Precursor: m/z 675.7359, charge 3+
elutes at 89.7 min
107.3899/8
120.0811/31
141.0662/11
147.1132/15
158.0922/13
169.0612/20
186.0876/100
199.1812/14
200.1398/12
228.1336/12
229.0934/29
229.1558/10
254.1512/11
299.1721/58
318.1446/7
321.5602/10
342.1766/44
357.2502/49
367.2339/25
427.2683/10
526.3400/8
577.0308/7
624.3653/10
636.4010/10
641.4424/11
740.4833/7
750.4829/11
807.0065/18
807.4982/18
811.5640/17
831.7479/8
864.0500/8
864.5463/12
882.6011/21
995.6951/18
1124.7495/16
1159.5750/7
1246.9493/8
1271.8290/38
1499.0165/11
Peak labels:
120.08,immonium F
147.11,y1
158.09,a2
169.06,b2-NH3
186.09,b2
200.14,internal-NL-CO
228.13,internal-NL
229.09,internal-NN
299.17,b3
342.18,internal-INN
357.25,y3
641.44,y6
Assignment: ANLINNIFELAGLGKVPLK via the M+1 peak
Posterior probability: 0.85
Alternative assignments: none of these, 0.15
Calculated monoisotopic mass: 2023.1830 Da
Source protein: Leucyl-cystinyl aminopeptidase (LNPEP, Q9UIQ6)
Residues: 729-747
Species: Homo sapiens
Order not shown by the fragments: A1-N2, I4-L13, G14-V16, P17-L18

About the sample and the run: The sample was taken from Homo sapiens. The enzyme used for digestion was trypsin. Which fragmentation method? HCD.